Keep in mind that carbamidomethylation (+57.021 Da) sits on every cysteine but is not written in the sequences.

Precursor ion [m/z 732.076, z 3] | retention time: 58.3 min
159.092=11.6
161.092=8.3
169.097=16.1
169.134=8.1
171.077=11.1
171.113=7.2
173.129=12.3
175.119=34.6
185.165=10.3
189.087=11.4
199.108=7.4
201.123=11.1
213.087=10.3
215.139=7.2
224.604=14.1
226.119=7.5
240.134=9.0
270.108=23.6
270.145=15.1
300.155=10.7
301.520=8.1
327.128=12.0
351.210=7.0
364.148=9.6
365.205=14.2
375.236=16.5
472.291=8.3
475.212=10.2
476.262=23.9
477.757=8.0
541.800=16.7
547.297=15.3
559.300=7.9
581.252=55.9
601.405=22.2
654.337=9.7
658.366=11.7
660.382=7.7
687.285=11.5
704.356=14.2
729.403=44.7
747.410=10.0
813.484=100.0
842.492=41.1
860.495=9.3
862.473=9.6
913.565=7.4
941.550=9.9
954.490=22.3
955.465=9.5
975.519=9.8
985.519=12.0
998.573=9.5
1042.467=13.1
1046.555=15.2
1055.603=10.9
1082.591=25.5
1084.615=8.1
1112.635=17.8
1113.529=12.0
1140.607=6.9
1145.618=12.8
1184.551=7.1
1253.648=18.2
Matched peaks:
  169.097 internal-AP
  171.113 internal-VA
  173.129 internal-TV-28
  175.119 y(1)
  201.123 internal-TV
  213.087 internal-DP
  215.139 internal-IT
  270.108 internal-PGD
  327.128 internal-GPGD
  365.205 b(7)^2
  375.236 y(3)
  541.800 y(10)^2
  559.300 b(5)
  601.405 y(5)
  658.366 b(6)
  729.403 b(7)
  813.484 y(7)
  842.492 b(8)
  913.565 a(9)
  941.550 b(9)
  985.519 y(9)
  998.573 b(10)
  1055.603 b(11)
  1082.591 y(10)
  1112.635 b(12)
  1253.648 y(13)
Leading candidate: SRAPFVALVGGGPGDPDLITVR
Assignment confidence: near certain
Could also be: n/a
Modified residues: none; Matched intensity: 53%; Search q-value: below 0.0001; Organism: Streptomyces peucetius; Measured neutral mass: 2193.206 Da

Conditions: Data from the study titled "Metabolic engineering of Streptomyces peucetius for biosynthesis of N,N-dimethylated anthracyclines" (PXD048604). Organism of origin: Streptomyces peucetius subsp. caesius. The proteins were cleaved with trypsin. Setup: Q Exactive HF, HCD.